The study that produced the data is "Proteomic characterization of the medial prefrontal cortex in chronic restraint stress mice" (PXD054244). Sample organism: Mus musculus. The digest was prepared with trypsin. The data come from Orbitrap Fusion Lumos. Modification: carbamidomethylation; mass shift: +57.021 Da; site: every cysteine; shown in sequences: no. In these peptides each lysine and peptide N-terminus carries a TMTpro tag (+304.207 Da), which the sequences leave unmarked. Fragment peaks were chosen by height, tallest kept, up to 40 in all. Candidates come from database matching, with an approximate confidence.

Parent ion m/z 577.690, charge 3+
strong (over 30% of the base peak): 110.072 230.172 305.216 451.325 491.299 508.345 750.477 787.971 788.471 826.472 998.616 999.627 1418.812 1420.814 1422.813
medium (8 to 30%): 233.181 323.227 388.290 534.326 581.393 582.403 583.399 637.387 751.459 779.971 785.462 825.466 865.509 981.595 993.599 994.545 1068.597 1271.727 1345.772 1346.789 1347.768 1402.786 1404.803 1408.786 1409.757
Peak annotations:
| m/z | ion |
|---|---|
| 451.325 | y1 |
| 508.345 | y2 |
| 637.387 | y3 |
| 750.477 | y4 |
| 865.509 | y5 |
| 994.545 | y6 |
| 981.595 | b3 |
| 491.299 | b3++ |
| 305.216 | whole tag |
Proposed peptide: KEDLEGK (0.99)
Formula: C58[13C]21H134N12[15N]6O23; Share of listed intensity explained: 20%; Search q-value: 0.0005; Organism: Mus musculus; Observed mass: 1730.048 Da; Residues whose order the peaks leave open: none